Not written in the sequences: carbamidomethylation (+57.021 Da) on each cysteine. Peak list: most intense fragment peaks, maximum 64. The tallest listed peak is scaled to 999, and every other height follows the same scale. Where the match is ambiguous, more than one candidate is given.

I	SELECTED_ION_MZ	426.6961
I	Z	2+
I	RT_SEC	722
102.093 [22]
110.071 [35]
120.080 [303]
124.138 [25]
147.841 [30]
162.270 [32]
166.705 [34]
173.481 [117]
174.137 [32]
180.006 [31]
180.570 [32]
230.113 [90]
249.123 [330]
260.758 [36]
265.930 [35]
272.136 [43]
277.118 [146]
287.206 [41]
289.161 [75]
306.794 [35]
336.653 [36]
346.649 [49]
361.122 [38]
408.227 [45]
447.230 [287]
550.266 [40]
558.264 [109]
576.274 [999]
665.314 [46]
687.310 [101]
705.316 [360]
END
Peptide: FEEGTGGR
Est. probability: 0.99
Monoisotopic mass: 851.3773 Da | Precursor mass error: +0.4 ppm | Share of listed intensity explained: 76% | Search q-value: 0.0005 | Species: Schizosaccharomyces japonicus
Annotation: 289.16: y3; 447.23: y5; 576.27: y6; 705.32: y7; 277.12: b2; 272.14: y3-17; 558.26: y6-18; 687.31: y7-18; 249.12: a2; 120.08: imm. F

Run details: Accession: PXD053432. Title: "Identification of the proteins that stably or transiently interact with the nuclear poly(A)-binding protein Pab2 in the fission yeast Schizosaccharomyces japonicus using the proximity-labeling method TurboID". The sample was obtained from Schizosaccharomyces japonicus. Cells lysed in RIPA buffer; biotinylated proteins captured on streptavidin beads, trypsin-digested, desalted on SOLAµ plates; label-free nanoLC-MS/MS (Easy-nLC 1200, 60-min C18 gradient) on Orbitrap Fusion; MaxQuant search. Experimental condition: material: vegetative cells; genotype: parental strain (untagged); treatment: no bait (parental control); extract: streptavidin enrichment of biotinylated proteins. Peptides were generated by digestion with trypsin. The mass spectrometer used was Orbitrap Fusion, with HCD as the fragmentation method.